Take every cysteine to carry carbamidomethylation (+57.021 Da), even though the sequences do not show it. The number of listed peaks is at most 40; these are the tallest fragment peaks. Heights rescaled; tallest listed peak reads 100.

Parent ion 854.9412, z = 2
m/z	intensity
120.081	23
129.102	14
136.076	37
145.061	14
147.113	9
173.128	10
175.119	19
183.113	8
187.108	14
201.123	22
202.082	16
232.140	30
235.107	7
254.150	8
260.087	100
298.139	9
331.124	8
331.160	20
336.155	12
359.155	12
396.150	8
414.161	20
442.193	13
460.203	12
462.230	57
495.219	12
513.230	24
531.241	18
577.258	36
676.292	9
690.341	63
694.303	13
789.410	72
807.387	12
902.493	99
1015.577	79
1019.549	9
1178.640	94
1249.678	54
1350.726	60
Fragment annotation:
175.12,y1 +R
232.14,y2 +G
462.23,y4 +TE
577.26,y5 +D
690.34,y6 +L
789.41,y7 +V
902.49,y8 +L
1015.58,y9 +L
1178.64,y10 +Y
1249.68,y11 +A
1350.73,y12 +T
145.06,b2 +SG
260.09,b3 +D
359.16,b4 +V
460.20,b5 +T
531.24,b6 +A
694.30,b7 +Y
807.39,b8 +L
442.19,b5-H2O
513.23,b6-H2O
676.29,b7-H2O
331.16,a4
173.13,internal-VT-CO
183.11,internal-VT-H2O
201.12,internal-VT
235.11,internal-AY
336.16,internal-TAY
136.08,imm Y
Top candidate: SGDVTAYLLVLDTEGR
Match confidence: firm
Modifications: none; Molecular formula: C74H121N19O27; Calculated monoisotopic mass: 1707.8679 Da; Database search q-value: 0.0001; Protein match: Acetyl-CoA decarbonylase/synthase complex subunit gamma (cdhE, O27748); Residues: 368-383; Order not shown by the fragments: S1-G2, T13-E14

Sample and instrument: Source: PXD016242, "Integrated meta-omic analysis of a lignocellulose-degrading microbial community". Conditions of this sample: organism: SEM1b microbial consortium (Ruminiclostridium thermocellum, Coprothermobacter proteolyticus, Methanothermobacter thermautotrophicus and others); material: cells from culture; medium: spruce cellulose medium; time: 18 h. Peptides were generated by digestion with trypsin. Acquisition details: instrument Q Exactive, fragmentation HCD.